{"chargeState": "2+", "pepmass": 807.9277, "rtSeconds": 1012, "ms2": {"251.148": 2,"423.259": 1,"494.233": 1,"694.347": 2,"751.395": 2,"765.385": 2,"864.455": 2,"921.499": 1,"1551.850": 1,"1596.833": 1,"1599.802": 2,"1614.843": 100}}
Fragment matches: [(423.259, "y3"), (751.395, "y6"), (921.499, "y8"), (251.148, "b2"), (494.233, "b5"), (694.347, "b7"), (765.385, "b8"), (864.455, "b9"), (1614.843, "precursor")]
Best match: HIGDASIAVAQEYIK
Confidence: highly likely
Also possible: none found
Modified residues: none; Calculated monoisotopic mass: 1613.8413 Da; Precursor mass error: -0.3 ppm; Matched intensity: 96%; Backbone bonds with an ion: 6 of 14; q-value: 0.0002; Source protein: Type II and III secretion system protein (Amuc_1098, B2UR39); Organism: Akkermansia muciniphila; Peptide ends: one end was not made by the enzyme

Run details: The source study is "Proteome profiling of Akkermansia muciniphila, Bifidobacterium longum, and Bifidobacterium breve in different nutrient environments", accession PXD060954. The sample was obtained from Akkermansia muciniphila ATCC BAA-835. The sample: strain: ATCC BAA-835; treatment: monoculture; medium: BHI base medium; material: cell pellet; time: 24 h. Proteins were digested with trypsin. Measured on timsTOF Pro.